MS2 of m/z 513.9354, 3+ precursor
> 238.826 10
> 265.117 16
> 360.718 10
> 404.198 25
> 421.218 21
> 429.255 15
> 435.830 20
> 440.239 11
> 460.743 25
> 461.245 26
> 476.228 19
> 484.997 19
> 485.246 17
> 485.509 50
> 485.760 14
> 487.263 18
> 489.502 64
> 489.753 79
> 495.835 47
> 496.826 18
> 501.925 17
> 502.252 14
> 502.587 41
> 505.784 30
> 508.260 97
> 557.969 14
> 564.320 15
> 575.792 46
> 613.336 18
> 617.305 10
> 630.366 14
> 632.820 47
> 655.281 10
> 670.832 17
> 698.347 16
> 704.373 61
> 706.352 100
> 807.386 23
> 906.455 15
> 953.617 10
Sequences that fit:
  KFNPFVTSDRSKN (prob. 99%)
PTMs: none; Molecular formula: C68H106N20O21; Theoretical neutral mass: 1538.7841 Da; Error: +0.1 ppm; Observed mass: 1538.784 Da; Order not shown by the fragments: K1-F2, D9-K12
Interpreted peaks:
* 706.352 = y6
* 807.386 = y7
* 404.198 = y7²⁺
* 906.455 = y8
* 575.792 = y10²⁺
* 632.820 = y11²⁺
* 487.263 = b4
* 461.245 = b8²⁺
* 704.373 = b12²⁺
* 617.305 = b5-NH3
* 508.260 = p-NH3³⁺

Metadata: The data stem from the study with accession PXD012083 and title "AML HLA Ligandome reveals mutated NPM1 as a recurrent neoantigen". The sample was taken from Homo sapiens. The sample: material: peripheral blood mononuclear cells; clinical group: acute myeloid leukemia; extract: HLA-bound peptides (immunoprecipitation). No protease was added before measurement. Method used for fragmentation: CID.